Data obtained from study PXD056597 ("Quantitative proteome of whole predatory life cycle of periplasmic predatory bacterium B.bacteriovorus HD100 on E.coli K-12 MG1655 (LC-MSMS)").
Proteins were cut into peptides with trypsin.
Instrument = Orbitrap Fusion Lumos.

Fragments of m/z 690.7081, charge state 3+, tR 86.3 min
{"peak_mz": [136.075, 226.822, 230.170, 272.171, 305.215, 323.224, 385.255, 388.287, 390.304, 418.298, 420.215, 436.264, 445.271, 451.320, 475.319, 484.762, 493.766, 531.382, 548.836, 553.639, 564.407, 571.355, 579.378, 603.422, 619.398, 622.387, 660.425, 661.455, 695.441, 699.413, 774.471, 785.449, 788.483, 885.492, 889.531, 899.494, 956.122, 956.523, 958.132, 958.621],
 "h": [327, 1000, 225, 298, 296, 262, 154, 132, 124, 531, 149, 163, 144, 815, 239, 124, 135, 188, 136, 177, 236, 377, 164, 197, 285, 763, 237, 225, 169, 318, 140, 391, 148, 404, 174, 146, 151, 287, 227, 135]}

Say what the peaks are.
272.171 [y(2)]; 385.255 [y(3)]; 571.355 [y(5)]; 699.413 [y(6)]; 885.492 [y(7)]; 956.523 [y(8)]; 418.298 [b(1)]; 475.319 [b(2)]; 622.387 [b(3)]; 785.449 [b(4)]; 899.494 [b(5)]; 390.304 [a(1)]; 136.075 [immonium Y]; 305.215 [tag ion]

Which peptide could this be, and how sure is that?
{"[TMTpro]-LGFYNSQAWQSVIPR": "99%"}

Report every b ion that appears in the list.
b1, b2, b3, b4 and b5.

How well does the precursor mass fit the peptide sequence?
Compared with the calculated m/z (690.7079), the error amounts to +0.3 ppm.

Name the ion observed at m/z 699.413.
The ion y(6) accounts for m/z 699.413: the last 6 residues (QSVIPR), charge 1+.